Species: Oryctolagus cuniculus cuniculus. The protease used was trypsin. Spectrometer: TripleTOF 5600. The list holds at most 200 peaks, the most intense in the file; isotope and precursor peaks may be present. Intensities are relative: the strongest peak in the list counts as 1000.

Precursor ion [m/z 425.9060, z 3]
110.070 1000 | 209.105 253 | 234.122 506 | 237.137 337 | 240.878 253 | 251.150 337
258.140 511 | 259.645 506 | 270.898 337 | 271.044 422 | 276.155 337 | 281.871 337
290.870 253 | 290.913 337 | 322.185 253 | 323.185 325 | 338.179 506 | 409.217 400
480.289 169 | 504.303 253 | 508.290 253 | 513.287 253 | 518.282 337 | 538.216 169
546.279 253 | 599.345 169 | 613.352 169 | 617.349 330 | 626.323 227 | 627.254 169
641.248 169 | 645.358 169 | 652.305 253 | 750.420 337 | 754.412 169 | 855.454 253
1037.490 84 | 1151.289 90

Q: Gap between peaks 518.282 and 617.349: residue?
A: The separation is 99.067, consistent with valine (V) at residue mass 99.068.

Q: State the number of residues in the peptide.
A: Its length is 11 residues.

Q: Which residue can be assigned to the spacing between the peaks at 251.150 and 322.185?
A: Between the peaks lies a gap of 71.035, matching alanine (A), for which the residue mass is 71.037.

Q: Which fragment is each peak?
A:
- 276.16: y2
- 518.28: y4
- 259.65: y4^2
- 617.35: y5
- 754.41: y6
- 855.45: y7
- 513.29: y9^2
- 251.15: b2
- 322.19: b3
- 258.14: y2-H2O
- 599.35: y5-H2O
- 504.30: b5-H2O
- 209.11: int. HA
- 237.14: int. HV
- 409.22: int. HAVT
- 110.07: immonium H

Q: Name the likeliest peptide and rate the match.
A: LHAVTHVIEEK
Estimated confidence: confident

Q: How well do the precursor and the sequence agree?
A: Taking 425.9067 as the calculated m/z, the error equals -1.7 ppm.

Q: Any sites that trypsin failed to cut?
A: No site was missed.

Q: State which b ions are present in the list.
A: b2 and b3.

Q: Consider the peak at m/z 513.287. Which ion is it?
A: m/z 513.287 represents y9^2, namely the last 9 residues (AVTHVIEEK), charge 2+.